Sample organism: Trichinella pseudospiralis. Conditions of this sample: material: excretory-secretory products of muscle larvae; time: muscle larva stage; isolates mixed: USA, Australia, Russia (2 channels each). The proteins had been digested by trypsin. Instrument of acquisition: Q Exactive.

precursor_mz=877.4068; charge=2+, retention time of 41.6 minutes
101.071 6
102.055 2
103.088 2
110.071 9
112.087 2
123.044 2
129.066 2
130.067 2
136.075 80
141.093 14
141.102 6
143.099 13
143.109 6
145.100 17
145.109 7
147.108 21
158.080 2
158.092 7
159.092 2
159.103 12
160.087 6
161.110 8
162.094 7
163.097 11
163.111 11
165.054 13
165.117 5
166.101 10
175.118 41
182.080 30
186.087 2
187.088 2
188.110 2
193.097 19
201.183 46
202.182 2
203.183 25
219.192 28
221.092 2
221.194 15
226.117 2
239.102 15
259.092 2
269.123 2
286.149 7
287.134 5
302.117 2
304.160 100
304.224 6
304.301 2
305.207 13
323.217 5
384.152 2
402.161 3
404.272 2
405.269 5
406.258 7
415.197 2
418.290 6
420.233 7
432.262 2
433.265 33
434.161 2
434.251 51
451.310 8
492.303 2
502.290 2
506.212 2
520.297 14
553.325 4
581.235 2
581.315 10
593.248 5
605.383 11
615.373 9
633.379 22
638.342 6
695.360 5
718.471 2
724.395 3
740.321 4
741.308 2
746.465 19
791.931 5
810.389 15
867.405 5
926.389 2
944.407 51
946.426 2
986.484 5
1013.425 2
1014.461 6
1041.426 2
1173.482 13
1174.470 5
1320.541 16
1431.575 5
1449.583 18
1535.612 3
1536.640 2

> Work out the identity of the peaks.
{"175.118": "y1", "304.160": "y2", "506.212": "y4", "593.248": "y5", "740.321": "y6", "944.407": "y8", "1173.482": "y11", "1320.541": "y12", "434.251": "b1", "581.315": "b2", "638.342": "b3", "695.360": "b4", "810.389": "b5", "867.405": "b6", "1014.461": "b7", "158.092": "y1-NH3", "286.149": "y2-H2O", "287.134": "y2-NH3", "402.161": "y3-NH3", "926.389": "y8-H2O", "1041.426": "y9-H2O", "406.258": "a1", "553.325": "a2", "986.484": "a7", "102.055": "imm E", "112.087": "imm R-NH3"}

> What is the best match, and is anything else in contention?
[iTRAQ8plex]-EFGGN[Deamidated]GFFSSN[Deamidated]ER (0.90)

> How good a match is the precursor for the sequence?
+5.3 ppm, based on a calculated m/z of 877.4022.

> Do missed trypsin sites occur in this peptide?
Missed sites: 0.

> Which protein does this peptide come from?
GLIPR1-like protein 1 (GLIPR1L1, A0A0V1FPM9), residues 154 to 166.